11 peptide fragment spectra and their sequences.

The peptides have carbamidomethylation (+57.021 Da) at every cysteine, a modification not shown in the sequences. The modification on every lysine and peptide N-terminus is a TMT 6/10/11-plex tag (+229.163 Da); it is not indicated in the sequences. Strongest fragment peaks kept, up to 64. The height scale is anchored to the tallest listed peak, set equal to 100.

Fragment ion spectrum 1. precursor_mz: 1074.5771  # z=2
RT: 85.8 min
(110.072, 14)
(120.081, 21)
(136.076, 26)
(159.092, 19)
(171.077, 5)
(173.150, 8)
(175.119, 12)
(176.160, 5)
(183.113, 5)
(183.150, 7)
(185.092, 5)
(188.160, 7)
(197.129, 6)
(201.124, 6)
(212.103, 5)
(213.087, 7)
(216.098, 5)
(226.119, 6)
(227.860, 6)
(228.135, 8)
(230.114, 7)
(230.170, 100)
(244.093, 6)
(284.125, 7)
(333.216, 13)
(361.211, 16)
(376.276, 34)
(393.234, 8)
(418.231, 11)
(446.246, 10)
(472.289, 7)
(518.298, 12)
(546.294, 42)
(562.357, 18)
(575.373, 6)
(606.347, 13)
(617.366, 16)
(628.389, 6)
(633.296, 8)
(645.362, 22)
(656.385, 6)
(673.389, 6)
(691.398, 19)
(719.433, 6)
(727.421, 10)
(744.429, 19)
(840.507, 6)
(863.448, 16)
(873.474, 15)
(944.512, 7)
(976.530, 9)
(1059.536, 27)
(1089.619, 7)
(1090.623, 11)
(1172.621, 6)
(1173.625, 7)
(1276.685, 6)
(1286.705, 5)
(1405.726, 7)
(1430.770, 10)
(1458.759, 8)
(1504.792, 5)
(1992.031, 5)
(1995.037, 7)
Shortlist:
* MGQVVEADILGDEWK [confident]
Intensity explained: 58%
Bonds covered: 13 of 14
Explained peaks: immonium W (159.09), internal-QV (228.14), tag ion (230.17), a1+ (333.22), b1+ (361.21), y1+ (376.28), b2+ (418.23), a3+ (518.30), b3+ (546.29), y2+ (562.36), a4+ (617.37), b4+ (645.36), y3-H2O+ (673.39), y3+ (691.40), b5+ (744.43), y5+ (863.45), b6+ (873.47), b7+ (944.51), y6+ (976.53), b8+ (1059.54), y7+ (1089.62), b9+ (1172.62), b9+ isotope (1173.63)

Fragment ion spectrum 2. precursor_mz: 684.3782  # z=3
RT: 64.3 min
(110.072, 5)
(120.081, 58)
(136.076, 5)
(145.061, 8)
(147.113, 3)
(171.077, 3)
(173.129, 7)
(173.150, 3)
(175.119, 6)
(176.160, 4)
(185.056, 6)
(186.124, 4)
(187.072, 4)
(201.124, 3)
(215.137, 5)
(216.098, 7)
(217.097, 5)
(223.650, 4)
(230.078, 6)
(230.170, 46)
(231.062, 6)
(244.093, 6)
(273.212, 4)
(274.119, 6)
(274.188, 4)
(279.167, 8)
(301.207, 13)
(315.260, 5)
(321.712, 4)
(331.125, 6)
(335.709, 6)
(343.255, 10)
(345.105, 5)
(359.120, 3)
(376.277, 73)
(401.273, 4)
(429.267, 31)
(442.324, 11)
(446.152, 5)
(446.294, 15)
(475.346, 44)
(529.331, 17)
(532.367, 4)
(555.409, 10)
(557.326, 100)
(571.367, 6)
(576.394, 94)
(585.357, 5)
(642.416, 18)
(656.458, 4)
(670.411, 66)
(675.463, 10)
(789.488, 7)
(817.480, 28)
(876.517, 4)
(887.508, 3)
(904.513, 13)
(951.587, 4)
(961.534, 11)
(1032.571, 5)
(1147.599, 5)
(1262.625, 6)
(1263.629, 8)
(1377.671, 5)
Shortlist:
* AQQIFSGADDNVTVK [confident]
Intensity explained: 82%
Bonds covered: 14 of 14
Explained peaks: immonium F (120.08), internal-SG (145.06), internal-VT-CO (173.13), internal-AD (187.07), internal-VT (201.12), internal-SGA (216.10), internal-DN (230.08), tag ion (230.17), internal-DD (231.06), internal-GAD (244.09), a1+ (273.21), b1+ (301.21), internal-SGAD (331.13), internal-DDN (345.11), internal-GADD (359.12), y1+ (376.28), a2+ (401.27), b2+ (429.27), y2+ (475.35), a3+ (529.33), b3+ (557.33), y3+ (576.39), a4+ (642.42), b4+ (670.41), y4+ (675.46), a5+ (789.49), b5+ (817.48), a6+ (876.52), y6-NH3+ (887.51), b6+ (904.51), b7+ (961.53), b8+ (1032.57), b9+ (1147.60), b10+ (1262.63), b10+ isotope (1263.63)

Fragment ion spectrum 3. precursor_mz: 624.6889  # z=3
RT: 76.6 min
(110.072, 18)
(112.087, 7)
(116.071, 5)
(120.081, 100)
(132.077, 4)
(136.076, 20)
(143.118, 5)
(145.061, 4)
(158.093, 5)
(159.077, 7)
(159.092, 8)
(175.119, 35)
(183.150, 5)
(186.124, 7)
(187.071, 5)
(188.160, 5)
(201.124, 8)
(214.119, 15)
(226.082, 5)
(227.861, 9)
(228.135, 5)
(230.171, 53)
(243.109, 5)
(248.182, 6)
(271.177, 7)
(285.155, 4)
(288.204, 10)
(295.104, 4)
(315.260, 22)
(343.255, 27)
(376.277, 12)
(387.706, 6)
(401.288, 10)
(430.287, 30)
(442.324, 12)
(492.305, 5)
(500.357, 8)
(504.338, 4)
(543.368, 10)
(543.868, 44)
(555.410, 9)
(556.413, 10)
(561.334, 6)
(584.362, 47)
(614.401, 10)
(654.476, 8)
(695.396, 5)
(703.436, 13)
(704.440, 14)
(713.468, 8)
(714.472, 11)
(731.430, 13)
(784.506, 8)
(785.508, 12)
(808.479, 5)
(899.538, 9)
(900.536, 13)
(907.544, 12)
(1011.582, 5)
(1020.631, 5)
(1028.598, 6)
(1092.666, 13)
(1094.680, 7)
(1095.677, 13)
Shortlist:
* LSPGFNQDAVNVILR [confident]
Intensity explained: 57%
Bonds covered: 12 of 14
Explained peaks: immonium R-NH3 (112.09), immonium F (120.08), y1-NH3+ (158.09), internal-DA-CO (159.08), y1+ (175.12), internal-VN-CO (186.12), internal-DA (187.07), internal-VN (214.12), tag ion (230.17), internal-NQ (243.11), y2-NH3+ (271.18), internal-AVN (285.16), y2+ (288.20), a1+ (315.26), b1+ (343.26), y3+ (401.29), b2+ (430.29), y4+ (500.36), b4+ (584.36), y5+ (614.40), a5+ (703.44), y6+ (713.47), b5+ (731.43), y7+ (784.51), y8+ (899.54)

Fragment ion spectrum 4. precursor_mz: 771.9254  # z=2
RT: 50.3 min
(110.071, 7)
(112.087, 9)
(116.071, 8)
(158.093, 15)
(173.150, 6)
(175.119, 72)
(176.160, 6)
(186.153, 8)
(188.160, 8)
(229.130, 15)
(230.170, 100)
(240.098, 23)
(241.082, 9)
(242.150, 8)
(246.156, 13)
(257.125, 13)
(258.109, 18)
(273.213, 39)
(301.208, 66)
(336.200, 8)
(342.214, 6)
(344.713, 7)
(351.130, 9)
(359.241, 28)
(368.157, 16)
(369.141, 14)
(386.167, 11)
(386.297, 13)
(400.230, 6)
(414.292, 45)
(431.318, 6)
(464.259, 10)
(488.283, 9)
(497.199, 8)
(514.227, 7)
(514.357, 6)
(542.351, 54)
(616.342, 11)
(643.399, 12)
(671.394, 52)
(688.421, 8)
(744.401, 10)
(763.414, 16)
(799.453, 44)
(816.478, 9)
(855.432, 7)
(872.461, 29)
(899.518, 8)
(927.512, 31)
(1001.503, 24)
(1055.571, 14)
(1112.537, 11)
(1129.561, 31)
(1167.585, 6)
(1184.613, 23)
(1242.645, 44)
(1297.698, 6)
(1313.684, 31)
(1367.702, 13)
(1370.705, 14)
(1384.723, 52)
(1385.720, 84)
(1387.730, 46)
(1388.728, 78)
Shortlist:
* ALQEQQQELAR [confident]
Intensity explained: 68%
Bonds covered: 10 of 10
Explained peaks: immonium R-NH3 (112.09), y1-NH3+ (158.09), y1+ (175.12), y2-NH3+ (229.13), tag ion (230.17), internal-QE-H2O (240.10), internal-LQ (242.15), y2+ (246.16), internal-QQ (257.13), internal-QE (258.11), a1+ (273.21), b1+ (301.21), y3-NH3+ (342.21), y3+ (359.24), internal-QEQ-H2O (368.16), internal-QEQ (386.17), a2+ (386.30), b2+ (414.29), y4+ (488.28), internal-QEQQ (514.23), a3+ (514.36), b3+ (542.35), y5+ (616.34), a4+ (643.40), b4+ (671.39), y6+ (744.40), precursor-NH3++ (763.41), b5+ (799.45), y7-NH3+ (855.43), y7+ (872.46), a6+ (899.52), b6+ (927.51), y8+ (1001.50), b7+ (1055.57), y9-NH3+ (1112.54), y9+ (1129.56), b8-NH3+ (1167.59), b8+ (1184.61), y10+ (1242.65), b9+ (1297.70)

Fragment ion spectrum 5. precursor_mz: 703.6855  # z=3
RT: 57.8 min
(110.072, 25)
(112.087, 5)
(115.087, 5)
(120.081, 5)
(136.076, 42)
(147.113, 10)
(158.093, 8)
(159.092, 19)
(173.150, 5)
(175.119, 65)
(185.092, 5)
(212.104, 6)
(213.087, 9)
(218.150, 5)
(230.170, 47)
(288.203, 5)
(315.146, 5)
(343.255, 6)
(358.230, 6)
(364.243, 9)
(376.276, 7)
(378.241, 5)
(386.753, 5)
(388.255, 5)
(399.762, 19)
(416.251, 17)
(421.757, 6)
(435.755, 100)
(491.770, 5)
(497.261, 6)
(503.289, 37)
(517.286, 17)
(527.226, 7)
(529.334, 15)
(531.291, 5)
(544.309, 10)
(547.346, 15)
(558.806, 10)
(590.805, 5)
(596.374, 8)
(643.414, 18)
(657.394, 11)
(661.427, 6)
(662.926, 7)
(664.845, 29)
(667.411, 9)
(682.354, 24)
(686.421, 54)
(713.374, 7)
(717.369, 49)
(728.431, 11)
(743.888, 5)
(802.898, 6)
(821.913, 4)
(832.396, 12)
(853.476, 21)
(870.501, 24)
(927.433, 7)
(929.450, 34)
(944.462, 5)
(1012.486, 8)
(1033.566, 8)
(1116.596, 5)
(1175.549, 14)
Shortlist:
* VRQAADYM[Oxidation]PDWQVER [confident]
Intensity explained: 58%
Bonds covered: 8 of 14
Explained peaks: immonium R-NH3 (112.09), immonium Y (136.08), y1-NH3+ (158.09), immonium W (159.09), y1+ (175.12), internal-PD-CO (185.09), internal-PD (213.09), tag ion (230.17), internal-WQ (315.15), b5++ (378.24), b6++ (435.76), b7++ (517.29), internal-PDWQ (527.23), y4+ (531.29), b8++ (590.81), b3-NH3+ (596.37), b4-NH3+ (667.41), precursor-CH4SO+++ (682.35), y5+ (717.37), y6+ (832.40), b6-NH3+ (853.48), b6+ (870.50), y7+ (929.45), y8-CH4SO+ (1012.49), b7+ (1033.57), b8-CH4SO+ (1116.60), y9-CH4SO+ (1175.55)

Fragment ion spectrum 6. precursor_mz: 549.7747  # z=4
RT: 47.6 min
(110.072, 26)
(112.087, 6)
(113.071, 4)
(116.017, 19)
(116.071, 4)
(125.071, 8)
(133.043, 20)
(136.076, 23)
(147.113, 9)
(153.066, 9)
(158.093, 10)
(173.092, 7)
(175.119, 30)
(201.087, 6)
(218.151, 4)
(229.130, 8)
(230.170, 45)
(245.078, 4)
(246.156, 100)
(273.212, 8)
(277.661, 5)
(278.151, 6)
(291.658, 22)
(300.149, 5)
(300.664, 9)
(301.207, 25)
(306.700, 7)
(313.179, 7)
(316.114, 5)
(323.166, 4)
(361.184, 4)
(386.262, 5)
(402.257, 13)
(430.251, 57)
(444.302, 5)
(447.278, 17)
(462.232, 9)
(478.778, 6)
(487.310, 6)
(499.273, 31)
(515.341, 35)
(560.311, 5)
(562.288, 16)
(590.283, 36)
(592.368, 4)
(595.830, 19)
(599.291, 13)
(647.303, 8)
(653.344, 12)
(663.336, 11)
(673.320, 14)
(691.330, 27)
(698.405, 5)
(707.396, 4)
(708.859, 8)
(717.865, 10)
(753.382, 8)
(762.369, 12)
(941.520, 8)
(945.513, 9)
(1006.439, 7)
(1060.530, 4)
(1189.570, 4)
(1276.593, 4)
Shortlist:
* AECTAEDAYKHTDAR [confident]
Intensity explained: 71%
Bonds covered: 14 of 14
Explained peaks: immonium H (110.07), immonium R-NH3 (112.09), immonium C(cam) (133.04), immonium Y (136.08), y1-NH3+ (158.09), internal-TA (173.09), y1+ (175.12), internal-AE (201.09), y2-NH3+ (229.13), tag ion (230.17), internal-ED (245.08), y2+ (246.16), a1+ (273.21), y5++ (300.15), b1+ (301.21), internal-AED (316.11), y3+ (361.18), a2+ (402.26), b2+ (430.25), y4+ (462.23), y6++ (478.78), y7++ (560.31), a3+ (562.29), b3+ (590.28), internal-AYK (592.37), y8++ (595.83), y5+ (599.29), y9++ (653.34), a4+ (663.34), b4-H2O+ (673.32), b4+ (691.33), internal-DAYK (707.40), y10-H2O++ (708.86), y10++ (717.87), y11++ (753.38), b5+ (762.37), b7+ (1006.44)

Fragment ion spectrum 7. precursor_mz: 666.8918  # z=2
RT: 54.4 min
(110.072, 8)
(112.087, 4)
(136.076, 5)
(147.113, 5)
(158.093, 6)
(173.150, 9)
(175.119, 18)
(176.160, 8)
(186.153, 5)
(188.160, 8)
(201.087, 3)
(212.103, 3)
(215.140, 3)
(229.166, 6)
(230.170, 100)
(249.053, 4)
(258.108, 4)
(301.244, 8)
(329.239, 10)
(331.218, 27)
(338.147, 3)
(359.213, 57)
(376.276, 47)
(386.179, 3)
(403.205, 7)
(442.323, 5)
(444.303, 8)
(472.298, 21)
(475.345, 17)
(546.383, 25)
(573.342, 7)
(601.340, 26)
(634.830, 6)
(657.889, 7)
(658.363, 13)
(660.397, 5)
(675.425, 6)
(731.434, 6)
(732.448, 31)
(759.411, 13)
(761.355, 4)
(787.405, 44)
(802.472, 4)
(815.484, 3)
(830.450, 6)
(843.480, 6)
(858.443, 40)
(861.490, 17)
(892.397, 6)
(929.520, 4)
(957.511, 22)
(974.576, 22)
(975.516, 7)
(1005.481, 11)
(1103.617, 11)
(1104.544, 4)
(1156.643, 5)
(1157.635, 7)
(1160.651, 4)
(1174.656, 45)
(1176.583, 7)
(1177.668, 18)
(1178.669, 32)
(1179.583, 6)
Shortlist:
* ELEGEAVK [confident]
Intensity explained: 64%
Bonds covered: 7 of 7
Explained peaks: internal-EA (201.09), tag ion (230.17), internal-GEA (258.11), a1+ (331.22), b1+ (359.21), y1+ (376.28), a2+ (444.30), b2+ (472.30), y2+ (475.35), y3+ (546.38), a3+ (573.34), b3+ (601.34), precursor-H2O++ (657.89), b4+ (658.36), y4+ (675.43), y5+ (732.45), a5+ (759.41), b5+ (787.41), a6+ (830.45), y6-H2O+ (843.48), b6+ (858.44), y6+ (861.49), a7+ (929.52), b7+ (957.51), y7+ (974.58)

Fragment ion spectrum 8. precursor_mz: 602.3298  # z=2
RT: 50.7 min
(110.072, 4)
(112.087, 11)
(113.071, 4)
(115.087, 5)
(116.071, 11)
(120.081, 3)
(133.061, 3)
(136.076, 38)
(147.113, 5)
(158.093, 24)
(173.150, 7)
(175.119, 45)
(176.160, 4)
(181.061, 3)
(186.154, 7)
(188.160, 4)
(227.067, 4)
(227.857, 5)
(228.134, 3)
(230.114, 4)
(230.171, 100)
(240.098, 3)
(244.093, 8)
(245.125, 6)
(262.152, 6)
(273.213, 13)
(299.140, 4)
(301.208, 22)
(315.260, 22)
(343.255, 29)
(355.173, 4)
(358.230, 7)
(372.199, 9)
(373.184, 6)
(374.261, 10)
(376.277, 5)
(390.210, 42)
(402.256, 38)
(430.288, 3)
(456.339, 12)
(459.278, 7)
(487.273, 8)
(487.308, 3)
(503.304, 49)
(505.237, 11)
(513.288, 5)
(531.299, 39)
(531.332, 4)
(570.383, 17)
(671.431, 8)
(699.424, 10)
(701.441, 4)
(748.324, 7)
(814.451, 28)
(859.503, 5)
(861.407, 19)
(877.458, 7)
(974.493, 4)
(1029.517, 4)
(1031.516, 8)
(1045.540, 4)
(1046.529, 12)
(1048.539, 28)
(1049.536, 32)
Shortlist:
* ILNEDQSR [confident]
Intensity explained: 47%
Bonds covered: 7 of 7
Explained peaks: immonium R-NH3 (112.09), y1-NH3+ (158.09), y1+ (175.12), tag ion (230.17), y2-NH3+ (245.13), y2+ (262.15), a1+ (315.26), b1+ (343.26), y3-H2O+ (372.20), y3-NH3+ (373.18), y3+ (390.21), b2+ (456.34), y4+ (505.24), b3+ (570.38), a4+ (671.43), b4+ (699.42), y6+ (748.32), b5+ (814.45), y7+ (861.41)

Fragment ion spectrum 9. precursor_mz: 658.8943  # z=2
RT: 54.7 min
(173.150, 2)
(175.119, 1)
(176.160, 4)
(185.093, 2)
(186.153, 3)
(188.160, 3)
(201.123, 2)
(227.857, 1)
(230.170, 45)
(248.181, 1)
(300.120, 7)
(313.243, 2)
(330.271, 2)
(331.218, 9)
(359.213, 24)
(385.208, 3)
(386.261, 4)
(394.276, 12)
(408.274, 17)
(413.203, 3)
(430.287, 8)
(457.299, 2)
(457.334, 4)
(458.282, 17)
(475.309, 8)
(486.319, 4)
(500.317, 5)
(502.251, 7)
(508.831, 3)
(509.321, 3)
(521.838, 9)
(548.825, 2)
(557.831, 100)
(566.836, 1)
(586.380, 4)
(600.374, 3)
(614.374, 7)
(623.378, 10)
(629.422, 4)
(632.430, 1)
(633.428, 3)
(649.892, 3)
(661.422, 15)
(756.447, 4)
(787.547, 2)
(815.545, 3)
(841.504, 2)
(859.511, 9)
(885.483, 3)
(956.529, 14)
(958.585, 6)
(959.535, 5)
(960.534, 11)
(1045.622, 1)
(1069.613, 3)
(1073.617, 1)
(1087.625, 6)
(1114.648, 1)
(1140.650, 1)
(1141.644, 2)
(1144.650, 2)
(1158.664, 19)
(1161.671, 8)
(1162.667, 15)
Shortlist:
* EVKPSDLA [confident]
Intensity explained: 54%
Bonds covered: 6 of 7
Explained peaks: internal-PS (185.09), tag ion (230.17), internal-PSD (300.12), a1+ (331.22), b1+ (359.21), internal-PSDL (413.20), a2+ (430.29), internal-VK (457.33), b2+ (458.28), b5++ (500.32), y5+ (502.25), b6-H2O++ (548.83), b6++ (557.83), b7++ (614.37), precursor-H2O++ (649.89), a3+ (787.55), b3+ (815.55), y6-H2O+ (841.50), y6+ (859.51), y7+ (958.59), b6+ (1114.65)

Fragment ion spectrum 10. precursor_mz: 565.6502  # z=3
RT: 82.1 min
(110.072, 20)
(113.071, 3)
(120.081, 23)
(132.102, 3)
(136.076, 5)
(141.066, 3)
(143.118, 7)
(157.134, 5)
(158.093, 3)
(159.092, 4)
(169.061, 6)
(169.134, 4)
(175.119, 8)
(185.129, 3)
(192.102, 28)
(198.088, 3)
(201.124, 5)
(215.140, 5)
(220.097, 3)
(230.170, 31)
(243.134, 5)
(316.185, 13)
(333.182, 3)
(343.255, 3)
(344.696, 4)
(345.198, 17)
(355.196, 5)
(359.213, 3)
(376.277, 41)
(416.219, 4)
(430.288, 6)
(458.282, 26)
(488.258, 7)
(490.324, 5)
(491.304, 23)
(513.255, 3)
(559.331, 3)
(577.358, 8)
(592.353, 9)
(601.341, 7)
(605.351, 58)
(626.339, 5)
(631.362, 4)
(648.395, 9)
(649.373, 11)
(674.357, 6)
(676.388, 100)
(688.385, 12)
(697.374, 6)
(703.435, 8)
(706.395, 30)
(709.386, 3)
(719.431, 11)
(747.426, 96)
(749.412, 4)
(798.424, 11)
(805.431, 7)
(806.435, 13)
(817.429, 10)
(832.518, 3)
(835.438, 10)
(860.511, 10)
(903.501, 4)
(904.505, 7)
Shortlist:
* DLFAALEGGTDK [confident]
Intensity explained: 73%
Bonds covered: 11 of 11
Explained peaks: immonium F (120.08), internal-AL-CO (157.13), internal-AL (185.13), internal-LE-CO (215.14), tag ion (230.17), internal-LE (243.13), y4-H2O++ (316.19), y5-H2O++ (344.70), b1+ (345.20), y1+ (376.28), a2+ (430.29), b2+ (458.28), y2+ (491.30), a3+ (577.36), y3+ (592.35), b3+ (605.35), y4-H2O+ (631.36), a4+ (648.40), y4+ (649.37), b4+ (676.39), y5-H2O+ (688.39), y5+ (706.40), a5+ (719.43), b5+ (747.43), y6-H2O+ (817.43), a6+ (832.52), y6+ (835.44), b6+ (860.51)

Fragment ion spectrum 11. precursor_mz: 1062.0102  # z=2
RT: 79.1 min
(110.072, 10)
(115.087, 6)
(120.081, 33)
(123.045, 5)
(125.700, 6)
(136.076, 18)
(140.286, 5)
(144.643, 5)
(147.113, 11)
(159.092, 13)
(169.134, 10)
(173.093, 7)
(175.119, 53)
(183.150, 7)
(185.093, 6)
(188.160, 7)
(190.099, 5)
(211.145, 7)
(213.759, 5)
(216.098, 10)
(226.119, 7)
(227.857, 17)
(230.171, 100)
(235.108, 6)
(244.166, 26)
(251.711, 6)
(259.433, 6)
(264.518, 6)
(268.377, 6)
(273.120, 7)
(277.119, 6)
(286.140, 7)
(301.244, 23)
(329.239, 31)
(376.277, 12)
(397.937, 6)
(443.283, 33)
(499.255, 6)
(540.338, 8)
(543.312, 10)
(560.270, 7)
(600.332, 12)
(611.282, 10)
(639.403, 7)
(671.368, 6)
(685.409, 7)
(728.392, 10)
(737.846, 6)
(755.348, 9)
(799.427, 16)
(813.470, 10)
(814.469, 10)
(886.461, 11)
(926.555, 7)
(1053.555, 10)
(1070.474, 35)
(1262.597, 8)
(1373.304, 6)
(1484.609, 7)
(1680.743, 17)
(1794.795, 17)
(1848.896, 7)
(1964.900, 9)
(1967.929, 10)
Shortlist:
* VNPVNANDWENGFFDR [fairly confident]
Intensity explained: 51%
Bonds covered: 7 of 15
Explained peaks: immonium F (120.08), immonium W (159.09), y1+ (175.12), tag ion (230.17), y2-NH3+ (273.12), a1+ (301.24), b1+ (329.24), b2+ (443.28), b3+ (540.34), internal-PVNAND (611.28), b4+ (639.40), y6+ (755.35), b8+ (1053.56), y8+ (1070.47), y12+ (1484.61), y14+ (1680.74), y15+ (1794.80)

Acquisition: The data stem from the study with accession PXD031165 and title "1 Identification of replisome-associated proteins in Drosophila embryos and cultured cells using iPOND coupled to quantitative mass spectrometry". In terms of species, the sample is from Drosophila melanogaster. The digestion used trypsin. Fragmentation = HCD.